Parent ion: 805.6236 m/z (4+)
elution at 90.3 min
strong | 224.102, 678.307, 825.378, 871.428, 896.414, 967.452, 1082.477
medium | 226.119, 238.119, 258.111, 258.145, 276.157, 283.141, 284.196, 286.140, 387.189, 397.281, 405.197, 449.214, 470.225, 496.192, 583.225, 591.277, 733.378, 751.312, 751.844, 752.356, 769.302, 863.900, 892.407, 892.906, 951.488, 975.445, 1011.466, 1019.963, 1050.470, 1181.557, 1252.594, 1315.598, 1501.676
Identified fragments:
276.157 y(2)
405.197 y(3)
591.277 y(4)
678.307 y(5)
825.378 y(6)
896.414 y(7)
967.452 y(8)
1082.477 y(9)
1181.557 y(10)
1252.594 y(11)
496.192 b(4)
583.225 b(5)
769.302 b(6)
1050.470 b(9)
1315.598 b(11)
1501.676 b(12)
863.900 b(14)(2+)
892.407 b(15)(2+)
1019.963 b(18)(2+)
258.145 y(2)-H2O
387.189 y(3)-H2O
975.445 b(17)-H2O(2+)
1011.466 b(18)-NH3(2+)
226.119 internal PQ
258.111 internal DAA
283.141 internal PQG
286.140 internal AVD
470.225 internal PSAVD
733.378 internal PIAHQW
892.906 b(15)(2+) M+1
Putative IDs:
1) DGWHSWPIAHQWPQGPSAVDAAFSWEEK [99%]
Modified residues: none | Elemental formula: C150H199N39O42 | Precursor mass error: +0.6 ppm | Bonds covered: 18 of 27 | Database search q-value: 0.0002 | From protein: Hemopexin (HPX, P02790) | Taxon: Homo sapiens | Order not fixed by the main ion series: D1-H4, P7-A9, H10-Q11, P13-Q14, P16-S17, E27-K28

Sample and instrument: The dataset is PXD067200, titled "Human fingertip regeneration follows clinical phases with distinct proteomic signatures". Species sampled: Homo sapiens. Wound fluid proteins separated by gel; gel regions excised, reduced, alkylated, in-gel trypsin digested; retention time peptide standards spiked; nano-LC with trap column, 90 min gradient; Q Exactive HF data-dependent acquisition, label-free. Digestion: trypsin. What were the spectra measured on? Q Exactive HF.